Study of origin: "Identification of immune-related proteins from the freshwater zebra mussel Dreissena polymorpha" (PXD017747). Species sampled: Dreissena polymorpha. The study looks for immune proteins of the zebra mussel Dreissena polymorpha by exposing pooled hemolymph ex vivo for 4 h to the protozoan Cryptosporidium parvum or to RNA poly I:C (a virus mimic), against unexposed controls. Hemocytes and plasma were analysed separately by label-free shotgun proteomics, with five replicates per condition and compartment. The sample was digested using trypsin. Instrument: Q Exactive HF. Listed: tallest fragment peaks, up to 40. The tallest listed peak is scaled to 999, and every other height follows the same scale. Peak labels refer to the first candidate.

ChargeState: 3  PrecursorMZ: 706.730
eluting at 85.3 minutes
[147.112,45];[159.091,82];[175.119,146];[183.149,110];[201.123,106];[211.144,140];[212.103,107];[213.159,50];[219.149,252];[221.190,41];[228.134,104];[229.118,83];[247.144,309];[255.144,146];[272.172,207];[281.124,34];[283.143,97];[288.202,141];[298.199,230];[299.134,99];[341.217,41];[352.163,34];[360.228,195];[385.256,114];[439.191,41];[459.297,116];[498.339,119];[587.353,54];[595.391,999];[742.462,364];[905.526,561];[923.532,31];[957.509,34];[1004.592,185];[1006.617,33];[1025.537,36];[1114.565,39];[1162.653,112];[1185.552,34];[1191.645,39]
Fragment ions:
* 175.119 = y1
* 272.172 = y2
* 385.256 = y3
* 498.339 = y4
* 595.391 = y5
* 298.199 = y5²⁺
* 742.462 = y6
* 905.526 = y7
* 1004.592 = y8
* 1162.653 = y10
* 247.144 = b2
* 360.228 = b3
* 459.297 = b4
* 587.353 = b5
* 255.144 = y2-NH3
* 1025.537 = b10-H2O
* 219.149 = a2
* 183.149 = int PI-CO
* 211.144 = int PI
* 212.103 = int PN
* 213.159 = int VL
* 228.134 = int VQ
* 281.124 = int PNS-H2O
* 299.134 = int PNS
* 341.217 = int LVQ
Putative peptide: FVLVQPNSASAVYFPIIPR
Confidence in the match: 0.99
Alternatives: nothing close
Chemical formula: C102H156N24O25
Share of listed intensity explained: 85%
Protein: CD109 antigen (DPMN_116580, A0A9D4QU28)
Location: 937-955
Organism: Dreissena polymorpha
Stretches of unproven order: F1-V2, P6-A9, S10-A11